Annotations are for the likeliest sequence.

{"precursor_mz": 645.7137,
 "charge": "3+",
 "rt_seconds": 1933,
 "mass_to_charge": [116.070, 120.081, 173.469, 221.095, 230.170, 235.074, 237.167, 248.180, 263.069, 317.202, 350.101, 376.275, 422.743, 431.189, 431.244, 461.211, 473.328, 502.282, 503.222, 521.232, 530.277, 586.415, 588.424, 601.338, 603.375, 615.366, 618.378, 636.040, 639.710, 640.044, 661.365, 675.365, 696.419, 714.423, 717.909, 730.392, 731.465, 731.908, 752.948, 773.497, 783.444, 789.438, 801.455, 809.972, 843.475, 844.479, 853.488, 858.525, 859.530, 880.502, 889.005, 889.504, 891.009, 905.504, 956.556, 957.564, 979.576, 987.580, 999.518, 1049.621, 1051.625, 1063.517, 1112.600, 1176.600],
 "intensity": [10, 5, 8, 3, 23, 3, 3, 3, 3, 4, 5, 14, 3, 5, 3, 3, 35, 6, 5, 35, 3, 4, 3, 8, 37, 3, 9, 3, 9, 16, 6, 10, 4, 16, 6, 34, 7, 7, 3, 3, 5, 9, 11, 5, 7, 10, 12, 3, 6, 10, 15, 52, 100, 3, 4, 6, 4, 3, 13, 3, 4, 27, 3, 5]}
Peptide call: none found

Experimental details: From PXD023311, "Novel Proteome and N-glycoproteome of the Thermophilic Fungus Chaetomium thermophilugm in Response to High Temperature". The sample under study is from Thermochaetoides thermophila. Sample conditions: strain: CGMCC 3.17990; material: mycelium; medium: CCM medium; time: 3 days growth; temperature: 30, 50 and 55 °C mixed in one TMT set; fraction: 2. For digestion, trypsin was used. The mass spectrometer used was Q Exactive Plus, with HCD as the fragmentation method.